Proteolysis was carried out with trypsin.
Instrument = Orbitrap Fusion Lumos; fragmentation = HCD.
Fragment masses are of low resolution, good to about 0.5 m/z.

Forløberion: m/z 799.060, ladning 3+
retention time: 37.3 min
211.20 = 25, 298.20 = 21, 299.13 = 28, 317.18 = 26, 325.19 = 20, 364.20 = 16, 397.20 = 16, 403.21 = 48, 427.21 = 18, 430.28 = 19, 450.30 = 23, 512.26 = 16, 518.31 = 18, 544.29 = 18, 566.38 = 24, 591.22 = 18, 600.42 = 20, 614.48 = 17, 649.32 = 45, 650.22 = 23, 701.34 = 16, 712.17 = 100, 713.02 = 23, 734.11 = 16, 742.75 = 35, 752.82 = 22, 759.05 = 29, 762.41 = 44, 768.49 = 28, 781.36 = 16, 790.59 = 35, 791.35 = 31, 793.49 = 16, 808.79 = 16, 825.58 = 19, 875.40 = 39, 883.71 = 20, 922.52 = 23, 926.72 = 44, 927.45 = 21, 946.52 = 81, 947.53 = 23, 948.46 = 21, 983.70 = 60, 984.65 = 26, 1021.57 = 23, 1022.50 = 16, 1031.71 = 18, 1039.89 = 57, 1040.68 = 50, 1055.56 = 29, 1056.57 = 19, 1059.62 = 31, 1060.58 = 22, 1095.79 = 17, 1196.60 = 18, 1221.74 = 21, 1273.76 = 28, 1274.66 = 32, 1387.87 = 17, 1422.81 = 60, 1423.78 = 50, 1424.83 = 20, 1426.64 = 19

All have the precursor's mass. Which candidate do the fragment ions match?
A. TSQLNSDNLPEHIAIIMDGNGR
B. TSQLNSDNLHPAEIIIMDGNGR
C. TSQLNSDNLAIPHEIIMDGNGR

TSQLNSDNLPEHIAIIMDGNGR, choice A. b and y ions matched to peaks: 19 for A, 16 for B and 16 for C.

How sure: very high
Assigned peaks:
mz,ion
299.13,b3-H2O
317.18,b3
325.19,y6^2+
403.21,y4
430.28,b4
518.31,y5
544.29,b5
600.42,b11^2+
649.32,y6
650.22,y6 M+1
712.17,y13^2+
762.41,y7
768.49,y14^2+
793.49,precursor-H2O^3+
825.58,y15^2+
875.40,y8
926.72,y17^2+
946.52,y9
947.53,y9 M+1
983.70,y18^2+
1039.89,y19^2+
1059.62,y10
1060.58,y10 M+1
1196.60,y11
1422.81,y13
1423.78,y13 M+1